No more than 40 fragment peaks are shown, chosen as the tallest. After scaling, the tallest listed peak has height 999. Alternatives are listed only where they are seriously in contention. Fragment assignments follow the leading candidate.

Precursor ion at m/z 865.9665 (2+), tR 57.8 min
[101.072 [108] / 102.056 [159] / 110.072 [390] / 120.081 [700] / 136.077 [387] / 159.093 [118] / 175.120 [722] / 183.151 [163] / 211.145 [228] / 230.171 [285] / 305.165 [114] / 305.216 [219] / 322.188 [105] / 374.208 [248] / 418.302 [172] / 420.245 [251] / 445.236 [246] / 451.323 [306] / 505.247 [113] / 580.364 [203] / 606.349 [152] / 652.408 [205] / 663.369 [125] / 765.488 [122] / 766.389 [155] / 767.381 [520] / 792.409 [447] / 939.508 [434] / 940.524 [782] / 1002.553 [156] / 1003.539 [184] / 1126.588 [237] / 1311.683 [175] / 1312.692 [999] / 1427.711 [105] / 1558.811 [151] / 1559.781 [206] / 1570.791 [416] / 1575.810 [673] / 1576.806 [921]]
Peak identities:
- 175.120: y1
- 120.081: imm(F)
- 792.409: b5
- 939.508: y7
- 136.077: imm(Y)
- 420.245: b1
- 374.208: internal-PLY
- 305.216: tag ion
- 1311.683: y11
- 102.056: imm(E)
- 1002.553: b7
- 606.349: b3
- 663.369: b4
- 305.165: y2-NH3
- 505.247: internal-PLYM
- 322.188: y2
Leading candidate: (+304.21)-DSVGEPLYMLFR (secure)
Modifications: a TMTpro tag on the N-terminus
Mass error: +8.7 ppm
Bond coverage: 7 of 11
Measured neutral mass: 1729.918 Da
Residues whose order the peaks leave open: S2-V3, P6-L7, Y8-L10

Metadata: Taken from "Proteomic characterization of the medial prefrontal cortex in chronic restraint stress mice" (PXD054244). Source species: Mus musculus. Experimental condition: material: medial prefrontal cortex. Cleavage enzyme: trypsin. Acquisition instrument: Orbitrap Fusion Lumos.